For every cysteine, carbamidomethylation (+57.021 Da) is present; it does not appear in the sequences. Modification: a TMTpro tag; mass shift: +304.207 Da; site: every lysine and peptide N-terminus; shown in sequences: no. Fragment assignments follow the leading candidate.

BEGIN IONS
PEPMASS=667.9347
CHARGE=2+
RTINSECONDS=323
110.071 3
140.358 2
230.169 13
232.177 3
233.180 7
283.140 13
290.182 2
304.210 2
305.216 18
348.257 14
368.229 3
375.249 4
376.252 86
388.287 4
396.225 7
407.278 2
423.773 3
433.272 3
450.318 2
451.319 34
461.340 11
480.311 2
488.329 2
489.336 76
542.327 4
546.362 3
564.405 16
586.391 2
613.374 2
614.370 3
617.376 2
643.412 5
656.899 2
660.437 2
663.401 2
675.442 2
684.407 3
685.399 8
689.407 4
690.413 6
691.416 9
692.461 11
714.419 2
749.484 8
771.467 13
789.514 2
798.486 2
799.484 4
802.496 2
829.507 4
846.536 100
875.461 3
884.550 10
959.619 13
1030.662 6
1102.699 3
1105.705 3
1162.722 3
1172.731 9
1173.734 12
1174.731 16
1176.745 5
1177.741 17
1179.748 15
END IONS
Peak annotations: 283.140 (int. PGQ); 305.216 (tag ion); 348.257 (a1); 375.249 (y4++); 376.252 (b1); 396.225 (int. LPGQ); 423.773 (y5++); 451.319 (y1); 461.340 (a2); 480.311 (y6++); 489.336 (b2); 564.405 (y2); 586.391 (b3); 643.412 (b4); 675.442 (y3-NH3); 692.461 (y3); 749.484 (y4); 771.467 (b5); 829.507 (y5-NH3); 846.536 (y5); 884.550 (b6); 959.619 (y6)
Best hit: ALPGQLK
Conf.: 75%

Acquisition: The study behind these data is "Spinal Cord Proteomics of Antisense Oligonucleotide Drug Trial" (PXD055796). The sample was taken from Homo sapiens. Recorded for this sample: run type: fraction series; material: spinal cord tissue; extract: high-pH reversed-phase peptide fraction; fraction: 23. The enzyme used for digestion was trypsin. Run on Orbitrap Astral, fragmented with HCD.